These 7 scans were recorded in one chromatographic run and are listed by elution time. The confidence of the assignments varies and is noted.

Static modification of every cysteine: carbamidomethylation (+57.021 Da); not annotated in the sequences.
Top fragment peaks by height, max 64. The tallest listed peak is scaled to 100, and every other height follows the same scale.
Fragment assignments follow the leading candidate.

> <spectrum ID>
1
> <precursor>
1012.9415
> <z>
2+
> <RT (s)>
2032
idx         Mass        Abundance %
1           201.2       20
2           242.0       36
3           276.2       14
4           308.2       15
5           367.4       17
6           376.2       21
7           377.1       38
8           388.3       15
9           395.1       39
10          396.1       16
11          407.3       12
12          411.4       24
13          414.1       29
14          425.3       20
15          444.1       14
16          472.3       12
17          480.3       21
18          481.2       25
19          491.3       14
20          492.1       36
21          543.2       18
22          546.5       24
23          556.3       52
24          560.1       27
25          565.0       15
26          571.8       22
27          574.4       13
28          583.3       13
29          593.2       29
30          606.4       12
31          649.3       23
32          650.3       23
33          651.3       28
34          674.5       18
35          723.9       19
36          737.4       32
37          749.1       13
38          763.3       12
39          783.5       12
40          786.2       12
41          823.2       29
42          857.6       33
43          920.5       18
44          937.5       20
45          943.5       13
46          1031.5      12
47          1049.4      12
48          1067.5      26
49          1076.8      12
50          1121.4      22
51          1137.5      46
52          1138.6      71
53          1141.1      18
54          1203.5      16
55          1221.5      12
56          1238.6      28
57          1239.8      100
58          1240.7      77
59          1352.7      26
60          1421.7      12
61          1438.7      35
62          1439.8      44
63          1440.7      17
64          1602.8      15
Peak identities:
242.0: b3-H2O
276.2: y2
377.1: y3
492.1: y4
593.2: y5
650.3: y6
737.4: y7
786.2: b7
920.5: y9-H2O
1049.4: y10-H2O
1067.5: y10
1121.4: y11-NH3
1138.6: y11
1221.5: y12-H2O
1239.8: y12
1240.7: y12 iso1
1352.7: y13
1421.7: y14-H2O
1439.8: y14
1440.7: y14 iso1
1602.8: y15
Candidate: DSGYYSLTAENSSGTDTQ[+0.9840]K - 65% or DSGYYSLTAENSSGTDTQK with an M+1 precursor - 15% or DSGYYSLTAEN[+0.9840]SSGTDTQK - 5%
From protein: Titin (TTN, Q8WZ42)
Residues: 19892-19910

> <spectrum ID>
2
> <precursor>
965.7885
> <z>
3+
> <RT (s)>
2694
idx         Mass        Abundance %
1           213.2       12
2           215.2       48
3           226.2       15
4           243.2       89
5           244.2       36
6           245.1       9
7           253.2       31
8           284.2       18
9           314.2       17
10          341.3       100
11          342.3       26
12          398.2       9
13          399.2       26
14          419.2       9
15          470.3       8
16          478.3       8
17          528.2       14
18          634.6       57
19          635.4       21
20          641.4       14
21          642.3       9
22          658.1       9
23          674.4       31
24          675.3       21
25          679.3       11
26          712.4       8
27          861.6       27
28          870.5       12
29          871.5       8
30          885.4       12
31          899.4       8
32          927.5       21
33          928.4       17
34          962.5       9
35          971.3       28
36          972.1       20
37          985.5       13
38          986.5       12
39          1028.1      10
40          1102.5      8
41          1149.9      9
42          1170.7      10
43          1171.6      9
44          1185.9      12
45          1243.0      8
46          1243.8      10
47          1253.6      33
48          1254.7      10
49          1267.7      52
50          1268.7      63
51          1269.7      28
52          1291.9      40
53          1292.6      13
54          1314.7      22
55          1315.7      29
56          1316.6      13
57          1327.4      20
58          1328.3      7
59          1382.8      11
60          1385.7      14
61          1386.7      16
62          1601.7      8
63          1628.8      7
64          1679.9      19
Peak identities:
215.2: a2
226.2: y2-H2O or b2-NH3
243.2: b2
314.2: b3
341.3: y3
478.3: y4
674.4: b13-H2O++
712.4: b7
861.6: y23+++
870.5: y7
871.5: y7 iso1
885.4: y24+++
962.5: y17-H2O++
971.3: y17++
985.5: y8
1028.1: y18++
1149.9: y20++
1185.9: y21++
1243.0: y22++
1268.7: y11
1269.7: y11 iso1
1291.9: y23++
1327.4: y24++
1382.8: y25-H2O++
Candidate: LEAPDADELPKGEFDPGQ[+0.9840]DTYQHPPK - 40% or LEAPDADELPKGEFDPGQDTYQ[+0.9840]HPPK - 20% or LEAPDADELPKGEFDPGQDTYQHPPK with an M+1 precursor - 15%

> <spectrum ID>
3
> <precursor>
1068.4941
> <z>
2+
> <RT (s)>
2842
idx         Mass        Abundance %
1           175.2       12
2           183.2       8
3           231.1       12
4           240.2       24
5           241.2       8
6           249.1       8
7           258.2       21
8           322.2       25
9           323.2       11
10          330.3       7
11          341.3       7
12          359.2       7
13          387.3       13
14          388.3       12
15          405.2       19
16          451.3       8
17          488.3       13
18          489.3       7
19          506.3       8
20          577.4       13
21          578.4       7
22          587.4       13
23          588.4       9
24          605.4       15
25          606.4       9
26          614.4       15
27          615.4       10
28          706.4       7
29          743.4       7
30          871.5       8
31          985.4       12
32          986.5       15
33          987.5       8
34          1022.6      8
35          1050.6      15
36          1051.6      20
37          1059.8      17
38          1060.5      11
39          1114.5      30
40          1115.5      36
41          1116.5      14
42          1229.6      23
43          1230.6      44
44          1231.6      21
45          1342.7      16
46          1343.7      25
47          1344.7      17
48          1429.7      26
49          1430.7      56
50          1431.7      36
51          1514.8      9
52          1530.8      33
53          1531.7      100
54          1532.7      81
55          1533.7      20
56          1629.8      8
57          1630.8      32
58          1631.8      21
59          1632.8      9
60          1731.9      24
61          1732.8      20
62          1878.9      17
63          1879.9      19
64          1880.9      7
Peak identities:
175.2: y1
240.2: b2-H2O
258.2: b2
322.2: y2
387.3: b3-H2O
405.2: b3
451.3: y3
488.3: b4-H2O
506.3: b4
577.4: a5
587.4: b5-H2O
605.4: b5
614.4: y4
706.4: b6
743.4: y5
871.5: y6
986.5: y7
987.5: y7 iso1
1059.8: precursor-H2O++
1115.5: y8
1116.5: y8 iso1
1230.6: y9
1231.6: y9 iso1
1343.7: y10
1344.7: y10 iso1
1430.7: y11
1431.7: y11 iso1
1514.8: y12-NH3
1531.7: y12
1532.7: y12 iso1
1630.8: y13
1631.8: y13 iso1
1731.9: y14
1732.8: y14 iso1
1878.9: y15
1879.9: y15 iso1
Candidate: KEFTVTSLDEN[+0.9840]QEYEFR - 55% or KEFTVTSLDENQ[+0.9840]EYEFR - 10%
The peaks do not settle the modification site.

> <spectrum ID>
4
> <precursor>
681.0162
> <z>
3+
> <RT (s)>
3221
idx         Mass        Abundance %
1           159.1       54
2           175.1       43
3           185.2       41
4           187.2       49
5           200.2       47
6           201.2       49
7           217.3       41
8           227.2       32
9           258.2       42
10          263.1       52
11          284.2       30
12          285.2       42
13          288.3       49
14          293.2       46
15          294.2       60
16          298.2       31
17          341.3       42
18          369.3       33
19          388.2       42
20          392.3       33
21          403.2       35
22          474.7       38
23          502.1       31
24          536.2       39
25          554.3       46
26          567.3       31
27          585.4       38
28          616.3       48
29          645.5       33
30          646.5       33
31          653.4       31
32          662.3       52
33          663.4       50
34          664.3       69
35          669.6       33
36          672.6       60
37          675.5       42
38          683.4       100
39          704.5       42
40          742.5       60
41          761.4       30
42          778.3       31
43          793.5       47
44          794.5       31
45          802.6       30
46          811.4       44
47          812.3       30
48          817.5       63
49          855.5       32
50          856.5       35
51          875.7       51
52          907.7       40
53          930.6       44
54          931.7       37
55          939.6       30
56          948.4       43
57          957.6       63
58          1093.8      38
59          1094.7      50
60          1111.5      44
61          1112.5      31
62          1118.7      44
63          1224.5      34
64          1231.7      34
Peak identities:
474.7: y8++
585.4: y5
669.6: y11++
704.5: b6
761.4: y13++
811.4: y7
817.5: b7
875.7: y15++
930.6: b8
948.4: y8
1093.8: b9
1111.5: y9
1112.5: y9 iso1
1224.5: y10
Candidate: KYEVLALLYHEPPEDD[-18.0106]K - 45% or KYEVLALLYHEPPED[-18.0106]DK - 15%
The peaks do not settle the modification site.

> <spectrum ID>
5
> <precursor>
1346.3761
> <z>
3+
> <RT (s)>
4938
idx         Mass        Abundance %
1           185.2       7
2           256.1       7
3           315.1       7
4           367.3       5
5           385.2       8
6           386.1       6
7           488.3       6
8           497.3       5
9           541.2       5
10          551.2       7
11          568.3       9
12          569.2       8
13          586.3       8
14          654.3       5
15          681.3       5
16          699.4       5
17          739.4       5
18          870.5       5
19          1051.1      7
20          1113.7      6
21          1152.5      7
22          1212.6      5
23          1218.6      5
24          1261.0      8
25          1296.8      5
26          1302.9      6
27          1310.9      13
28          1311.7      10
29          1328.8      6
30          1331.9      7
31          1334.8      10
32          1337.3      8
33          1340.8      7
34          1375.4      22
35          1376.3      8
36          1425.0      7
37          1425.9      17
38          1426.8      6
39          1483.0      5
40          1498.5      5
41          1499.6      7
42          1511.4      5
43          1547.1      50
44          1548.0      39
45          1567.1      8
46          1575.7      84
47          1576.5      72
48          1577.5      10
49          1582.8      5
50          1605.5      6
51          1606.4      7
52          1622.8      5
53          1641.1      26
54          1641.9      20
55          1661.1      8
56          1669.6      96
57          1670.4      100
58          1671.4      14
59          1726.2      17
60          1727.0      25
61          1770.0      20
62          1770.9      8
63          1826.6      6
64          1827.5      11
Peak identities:
185.2: b2
256.1: b3
385.2: b4
488.3: y4
568.3: b6-H2O
681.3: b7-H2O
699.4: b7
739.4: b8-NH3
870.5: b9-NH3
1152.5: y20++
1310.9: y23++ or y11
1375.4: y24++
1425.0: y25++
1498.5: y26++
1499.6: b15-H2O
1547.1: y27++
1575.7: y28++
1641.1: y29++
1669.6: y30++
1726.2: y31++
1826.6: y33++
Candidate: IAAENSIGMGPFVETSEALVIREPITVPERPEDLEVK with an M+1 precursor - 90%
Share of listed intensity explained: 42%
From protein: Titin (TTN, Q8WZ42)
Residues: 17617-17653

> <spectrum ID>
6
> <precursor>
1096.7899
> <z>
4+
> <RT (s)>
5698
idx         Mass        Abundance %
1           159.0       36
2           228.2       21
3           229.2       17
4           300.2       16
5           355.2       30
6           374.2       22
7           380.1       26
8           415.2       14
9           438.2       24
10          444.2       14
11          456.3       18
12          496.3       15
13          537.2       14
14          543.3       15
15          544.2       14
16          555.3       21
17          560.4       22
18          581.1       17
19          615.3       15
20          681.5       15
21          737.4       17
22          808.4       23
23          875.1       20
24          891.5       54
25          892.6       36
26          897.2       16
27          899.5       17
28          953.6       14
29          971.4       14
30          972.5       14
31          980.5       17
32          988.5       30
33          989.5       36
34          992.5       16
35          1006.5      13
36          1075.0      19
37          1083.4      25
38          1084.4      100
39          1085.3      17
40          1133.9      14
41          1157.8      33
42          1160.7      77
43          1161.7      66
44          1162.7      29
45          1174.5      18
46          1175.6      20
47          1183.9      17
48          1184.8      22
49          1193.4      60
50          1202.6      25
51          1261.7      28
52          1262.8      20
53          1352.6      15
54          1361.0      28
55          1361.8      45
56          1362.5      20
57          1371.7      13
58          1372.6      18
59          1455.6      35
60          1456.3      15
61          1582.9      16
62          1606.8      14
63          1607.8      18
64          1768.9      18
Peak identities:
159.0: W immonium
228.2: b2
496.3: y4
543.3: b5
581.1: y11++
681.5: y6
891.5: y8
892.6: y8 iso1
897.2: y16++
953.6: y17++
971.4: b9-NH3
988.5: b9
992.5: y9
1083.4: y19++
1157.8: b21++
1160.7: y11
1161.7: y11 iso1
1174.5: b10
1183.9: y21++
1261.7: y12
1262.8: y12 iso1
1361.0: y24++
1606.8: y15
Candidate: VQADEQFGIWLDSSSPEQTVPYLWSEETPATPIGQAIHR with an M+1 precursor - 55% or VQ[+0.9840]ADEQFGIWLDSSSPEQTVPYLWSEETPATPIGQAIHR - 30%
From protein: Cytoplasmic dynein 1 heavy chain 1 (DYNC1H1, Q14204)
Residues: 3951-3989

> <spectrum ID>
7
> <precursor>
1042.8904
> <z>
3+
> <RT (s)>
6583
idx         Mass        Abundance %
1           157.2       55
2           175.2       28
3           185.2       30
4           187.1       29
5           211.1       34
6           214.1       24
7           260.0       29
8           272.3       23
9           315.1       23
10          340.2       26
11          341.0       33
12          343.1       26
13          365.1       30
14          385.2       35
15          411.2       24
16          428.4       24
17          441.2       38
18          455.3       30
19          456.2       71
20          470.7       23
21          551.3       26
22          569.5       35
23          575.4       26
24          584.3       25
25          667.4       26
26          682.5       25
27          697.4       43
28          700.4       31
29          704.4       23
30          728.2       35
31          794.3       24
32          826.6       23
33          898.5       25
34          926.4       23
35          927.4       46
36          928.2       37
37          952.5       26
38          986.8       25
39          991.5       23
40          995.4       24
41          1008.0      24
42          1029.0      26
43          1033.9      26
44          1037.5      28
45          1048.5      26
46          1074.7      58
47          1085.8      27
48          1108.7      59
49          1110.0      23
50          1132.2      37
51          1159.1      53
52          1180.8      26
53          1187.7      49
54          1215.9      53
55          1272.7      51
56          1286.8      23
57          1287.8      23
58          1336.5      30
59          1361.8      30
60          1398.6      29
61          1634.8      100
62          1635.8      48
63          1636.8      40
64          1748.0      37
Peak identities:
157.2: a2
185.2: b2
385.2: b4
411.2: y7++
456.2: b5
569.5: b11++
575.4: y5-H2O
584.3: b6
697.4: b7
704.4: y12++ or y6-H2O
986.8: y17-H2O++
995.4: y17++
1159.1: y20++
1215.9: y21++
1336.5: y23++
1361.8: b13-NH3
Candidate: ALEAAQIIIDVLQLPMSKEELVEESQ[+0.9840]TK - 55% or ALEAAQIIIDVLQ[+0.9840]LPMSKEELVEESQTK - 15%
The peaks do not settle the modification site.

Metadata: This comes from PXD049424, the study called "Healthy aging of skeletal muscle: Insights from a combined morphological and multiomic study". Sample from Homo sapiens. Label-free proteomic profiling of healthy human skeletal muscle biopsies from two groups, to describe molecular differences in muscle under physiological conditions. The proteomes of the two groups were compared as part of a combined morphological, transcriptomic and proteomic study. Conditions of this sample: material: skeletal muscle biopsy; clinical group: healthy (no neuromuscular disorder); extract: whole tissue protein lysate, tryptic digest. The digestion used trypsin. Fragmentation by HCD; spectra measured on Orbitrap Fusion Lumos. Fragment tolerance: 0.5 m/z.